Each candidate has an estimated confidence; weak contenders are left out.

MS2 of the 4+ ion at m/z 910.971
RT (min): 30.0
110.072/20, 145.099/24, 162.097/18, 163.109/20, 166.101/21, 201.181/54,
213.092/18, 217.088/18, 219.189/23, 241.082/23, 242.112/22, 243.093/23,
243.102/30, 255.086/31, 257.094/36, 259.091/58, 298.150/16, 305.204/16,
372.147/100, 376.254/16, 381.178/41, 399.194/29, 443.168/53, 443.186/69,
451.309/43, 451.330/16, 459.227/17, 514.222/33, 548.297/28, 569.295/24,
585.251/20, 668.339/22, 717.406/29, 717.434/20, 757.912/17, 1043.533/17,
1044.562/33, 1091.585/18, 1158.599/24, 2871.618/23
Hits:
1) (+42.01)-AEEAAASETSATVAQPAETVAVVGTVNPTEHEK(+304.21) (fairly high, 90%)
PTMs: acetylation on the N-terminus and an iTRAQ 8-plex tag on K33
Chemical formula: C147[13C]7H250N41[15N]O59
Theoretical neutral mass: 3639.8058 Da
Explained intensity: 36%
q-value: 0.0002
Observed mass: 3639.855 Da
Marked peaks: 372.147 b3+, 443.186 b4+, 514.222 b5+, 1044.562 y6+, 243.102 b2+, 717.406 y3+, 569.295 internal-PAETVA, 1158.599 y7+, 110.072 immonium H, 585.251 b6+, 1091.585 y18++, 757.912 y11++

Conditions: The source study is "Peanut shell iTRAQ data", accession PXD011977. The sample under study is from Arachis hypogaea. Sample details: run type: fraction series; material: shell; extract: high-pH reversed-phase peptide fraction; itraq channels: mixed treatment conditions. The sample was digested using trypsin. Instrument | TripleTOF 5600.